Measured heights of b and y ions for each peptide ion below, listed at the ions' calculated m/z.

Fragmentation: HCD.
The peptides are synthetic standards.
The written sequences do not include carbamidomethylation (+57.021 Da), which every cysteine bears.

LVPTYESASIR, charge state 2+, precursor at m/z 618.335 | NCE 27
213.160	5	b2+
446.272	1	y4+
512.259	100	y9++
533.304	5	y5+
662.347	5	y6+
825.410	13	y7+
926.458	7	y8+
1023.511	17	y9+

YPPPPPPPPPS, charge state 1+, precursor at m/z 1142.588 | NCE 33
203.103	8	y2+
261.123	1	b2+
300.155	43	y3+
358.176	2	b3+
397.208	62	y4+
455.229	4	b4+
494.261	100	y5+
552.282	3	b5+
591.314	49	y6+
649.334	2	b6+
688.366	38	y7+
785.419	9	y8+
882.472	5	y9+

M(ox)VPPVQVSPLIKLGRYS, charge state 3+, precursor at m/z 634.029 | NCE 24
247.111	39	b2+
778.962	9	y14++
827.488	100	y15++

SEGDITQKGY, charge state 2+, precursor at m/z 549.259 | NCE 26
182.081	14	y1+
217.082	80	b2+
239.103	13	y2+
274.103	11	b3+
355.198	2	y6++
367.198	23	y3+
389.130	31	b4+
441.222	6	y8++
458.722	4	b9++
495.256	15	y4+
502.214	15	b5+
505.743	3	y9++
596.304	63	y5+
603.262	5	b6+
709.388	24	y6+
731.321	4	b7+
824.415	10	y7+
859.416	4	b8+
881.436	100	y8+
916.437	12	b9+
1010.479	2	y9+

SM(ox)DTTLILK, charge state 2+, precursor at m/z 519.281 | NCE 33
147.113	46	y1+
235.075	26	b2+
260.197	47	y2+
350.102	8	b3+
373.281	21	y3+
451.149	2	b4+
475.765	6	y8++
486.365	9	y4+
552.197	2	b5+
587.413	20	y5+
665.281	4	b6+
688.460	24	y6+
778.365	2	b7+
803.487	100	y7+

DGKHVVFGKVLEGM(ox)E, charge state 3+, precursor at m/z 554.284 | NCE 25
148.060	100	y1+
269.143	17	b5++
295.096	23	y2+
301.151	7	b3+
318.677	87	b6++
352.117	27	y3+
392.211	23	b7++
420.722	3	b8++
438.210	17	b4+
481.160	13	y4+
484.769	20	b9++
513.252	13	y9++
534.303	23	b10++
537.278	60	b5+
562.786	3	y10++
590.846	40	b11++
594.244	7	y5+
636.346	30	b6+
655.367	43	b12++
683.878	50	b13++
757.395	70	b14++
783.415	7	b7+
878.429	23	y8+
1025.497	33	y9+

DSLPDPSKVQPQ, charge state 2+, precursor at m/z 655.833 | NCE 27
147.076	7	y1+
203.066	6	b2+
244.129	100	y2+
316.150	5	b3+
372.188	3	y3+
392.222	16	y7++
449.735	1	y8++
498.261	91	y9++
554.803	8	y10++
599.351	1	y5+
686.383	1	y6+
783.436	35	y7+
898.463	6	y8+
939.478	4	b9+
995.516	32	y9+
1067.537	36	b10+

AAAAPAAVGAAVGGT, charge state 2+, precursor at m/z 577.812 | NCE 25
120.066	18	y1+
143.081	19	b2+
177.087	18	y2+
214.119	100	b3+
234.108	10	y3+
285.156	92	b4+
333.177	24	y4+
382.208	12	b5+
404.214	10	y5+
453.246	21	b6+
475.251	3	y6+
524.283	31	b7+
532.273	62	y7+
623.351	51	b8+
631.341	23	y8+
680.373	11	b9+
702.378	3	y9+
751.410	19	b10+
822.447	25	b11+
870.468	30	y11+
921.515	17	b12+
941.505	5	y12+
978.537	5	b13+
1035.558	3	b14+

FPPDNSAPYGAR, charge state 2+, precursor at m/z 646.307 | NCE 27
175.119	2	y1+
245.128	23	b2+
457.208	3	b4+
524.246	15	y10++
563.294	9	y5+
572.773	100	y11++
634.331	4	y6+
721.363	3	y7+
729.320	2	b7+
835.406	9	y8+
950.433	3	y9+
989.436	2	b9+
1047.485	86	y10+